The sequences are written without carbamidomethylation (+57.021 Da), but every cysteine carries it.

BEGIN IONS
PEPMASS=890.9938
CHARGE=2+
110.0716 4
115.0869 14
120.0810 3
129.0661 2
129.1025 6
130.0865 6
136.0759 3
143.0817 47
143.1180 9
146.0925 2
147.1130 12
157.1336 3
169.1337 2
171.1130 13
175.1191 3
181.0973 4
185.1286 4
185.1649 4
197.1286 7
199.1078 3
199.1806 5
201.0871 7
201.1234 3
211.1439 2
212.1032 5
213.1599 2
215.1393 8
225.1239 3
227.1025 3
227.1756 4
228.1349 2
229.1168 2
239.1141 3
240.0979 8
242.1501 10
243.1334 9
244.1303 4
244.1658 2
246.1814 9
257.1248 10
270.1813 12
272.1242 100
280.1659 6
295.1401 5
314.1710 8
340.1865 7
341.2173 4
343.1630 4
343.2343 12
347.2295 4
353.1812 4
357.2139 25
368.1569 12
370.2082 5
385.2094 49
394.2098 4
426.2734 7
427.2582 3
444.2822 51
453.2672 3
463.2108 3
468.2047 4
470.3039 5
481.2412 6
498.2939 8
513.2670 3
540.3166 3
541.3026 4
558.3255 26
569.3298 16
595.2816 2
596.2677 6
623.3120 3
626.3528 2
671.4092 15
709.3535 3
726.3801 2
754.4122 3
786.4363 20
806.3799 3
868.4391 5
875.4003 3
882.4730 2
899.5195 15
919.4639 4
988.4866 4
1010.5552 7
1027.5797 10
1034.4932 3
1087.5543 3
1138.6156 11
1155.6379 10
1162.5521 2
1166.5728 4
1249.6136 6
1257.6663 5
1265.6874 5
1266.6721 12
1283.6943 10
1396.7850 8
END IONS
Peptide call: AAEIIQQQIDINPTVK
Posterior probability: 99%
Calculated mass: 1779.9731 Da; Intensity explained: 73%; Observed mass: 1779.973 Da; Residues whose order the peaks leave open: none
Fragment matches:
y1	147.11
y2	246.18
y3	347.23
y4	444.28
y5	558.33
y6	671.41
y7	786.44
y8	899.52
y9	1027.58
y10	1155.64
y11	1283.69
y12	1396.79
b2	143.08
b3	272.12
b4	385.21
b5	498.29
b6	626.35
b7	754.41
b8	882.47
y1-H2O	129.10
y1-NH3	130.09
y4-H2O	426.27
y4-NH3	427.26
y5-H2O	540.32
y5-NH3	541.30
y9-NH3	1010.56
y10-NH3	1138.62
y11-H2O	1265.69
y11-NH3	1266.67
a2	115.09
a3	244.13
a4	357.21
internal PT-CO	171.11
internal PT-H2O	181.10
internal PT	199.11
internal II-CO	199.18
internal AE	201.09
internal TV	201.12
internal NP	212.10
internal EI-CO	215.14
internal EI-H2O	225.12
internal II	227.18
internal IN	228.13
internal ID	229.12
internal IQ	242.15
internal EI	243.13
internal QQ	257.12
internal AEI	314.17
internal DIN	343.16
internal IQQ	370.21

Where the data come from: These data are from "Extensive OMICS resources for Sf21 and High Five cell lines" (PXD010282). The study covers Spodoptera frugiperda and Trichoplusia ni. Sample details: strain: Sf21; material: cells; extract: tryptic peptides, high pH reversed-phase prefractionated; method: MaxQuant Andromeda peak list, HCD FTMS. Protease for the digest: trypsin. The software merged each recognised isotope cluster into one peak at charge 1.